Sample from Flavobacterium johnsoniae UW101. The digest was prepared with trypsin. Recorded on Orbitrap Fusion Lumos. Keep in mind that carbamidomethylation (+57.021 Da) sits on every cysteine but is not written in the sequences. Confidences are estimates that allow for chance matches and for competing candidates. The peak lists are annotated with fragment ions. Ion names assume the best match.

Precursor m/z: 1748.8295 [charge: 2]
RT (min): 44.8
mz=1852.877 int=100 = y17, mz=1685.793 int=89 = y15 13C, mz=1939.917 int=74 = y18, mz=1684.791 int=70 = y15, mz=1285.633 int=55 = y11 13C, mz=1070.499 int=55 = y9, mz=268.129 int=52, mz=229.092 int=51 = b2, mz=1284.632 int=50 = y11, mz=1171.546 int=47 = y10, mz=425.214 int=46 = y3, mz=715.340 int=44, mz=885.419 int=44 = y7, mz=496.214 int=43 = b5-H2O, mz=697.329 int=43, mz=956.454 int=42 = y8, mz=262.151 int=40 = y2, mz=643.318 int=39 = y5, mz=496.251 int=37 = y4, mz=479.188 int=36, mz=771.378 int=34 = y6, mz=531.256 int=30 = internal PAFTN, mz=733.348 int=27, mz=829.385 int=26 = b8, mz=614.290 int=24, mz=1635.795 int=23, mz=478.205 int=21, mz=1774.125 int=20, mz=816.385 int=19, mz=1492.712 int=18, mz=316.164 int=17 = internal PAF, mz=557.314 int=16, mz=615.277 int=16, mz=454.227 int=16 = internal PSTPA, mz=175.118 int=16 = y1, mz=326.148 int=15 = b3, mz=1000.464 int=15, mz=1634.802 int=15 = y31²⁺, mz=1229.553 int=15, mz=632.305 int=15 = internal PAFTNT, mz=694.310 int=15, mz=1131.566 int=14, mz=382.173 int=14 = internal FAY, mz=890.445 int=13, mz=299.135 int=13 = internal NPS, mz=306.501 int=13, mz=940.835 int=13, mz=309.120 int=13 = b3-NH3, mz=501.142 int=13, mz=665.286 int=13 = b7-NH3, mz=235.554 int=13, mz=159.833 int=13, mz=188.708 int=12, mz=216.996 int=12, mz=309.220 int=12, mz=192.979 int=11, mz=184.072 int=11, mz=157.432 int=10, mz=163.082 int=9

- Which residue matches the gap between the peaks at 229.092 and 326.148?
  gap=97.056; residue=proline (P); residue mass=97.053

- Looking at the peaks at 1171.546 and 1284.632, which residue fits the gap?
  The gap equals 113.086 and corresponds to leucine or isoleucine (L/I), which has a residue mass of 113.084.

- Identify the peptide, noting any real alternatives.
  NNPSTPAFTNTTPTLSPAPSTDLTNANQFAYSR
Estimated confidence: near certain

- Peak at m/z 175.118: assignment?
  Ion: y1. m/z: 175.118. Corresponds to the last residue (R), charge 1+.

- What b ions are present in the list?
  b2, b3 and b8.

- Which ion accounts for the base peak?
  The identity of the m/z 1852.877 peak is y17: the last 17 residues (PAPSTDLTNANQFAYSR), charge 1+.

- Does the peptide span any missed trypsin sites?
  Zero.